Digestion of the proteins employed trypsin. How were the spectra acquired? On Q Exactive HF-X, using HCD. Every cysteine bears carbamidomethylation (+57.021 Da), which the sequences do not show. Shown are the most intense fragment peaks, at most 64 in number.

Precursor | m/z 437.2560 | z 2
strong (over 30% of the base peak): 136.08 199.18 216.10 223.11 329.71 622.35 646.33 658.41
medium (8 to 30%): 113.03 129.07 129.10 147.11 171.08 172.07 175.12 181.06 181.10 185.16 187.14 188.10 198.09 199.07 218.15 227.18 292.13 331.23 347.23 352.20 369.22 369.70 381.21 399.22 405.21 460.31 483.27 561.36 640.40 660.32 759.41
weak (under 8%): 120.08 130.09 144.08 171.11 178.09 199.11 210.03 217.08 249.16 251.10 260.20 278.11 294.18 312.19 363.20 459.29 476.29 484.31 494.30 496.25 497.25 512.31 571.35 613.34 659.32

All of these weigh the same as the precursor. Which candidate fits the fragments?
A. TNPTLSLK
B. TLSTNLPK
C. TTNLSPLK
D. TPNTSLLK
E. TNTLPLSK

Answer: A
b and y ions matched in the spectrum: 8 for A, 1 for B, 2 for C, 5 for D and 5 for E.

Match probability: 99%
Peaks accounted for:
ion	m/z
y1-H2O	129.10
y1-NH3	130.09
y1	147.11
a2	188.10
b2-H2O	198.09
b2-NH3	199.07
b2	216.10
y2	260.20
int PTL-H2O	294.18
int PTL	312.19
y6^2	329.71
y3	347.23
int PTLS	399.22
y4	460.31
int PTLSL	512.31
y5	561.36
y6-H2O	640.40
y6	658.41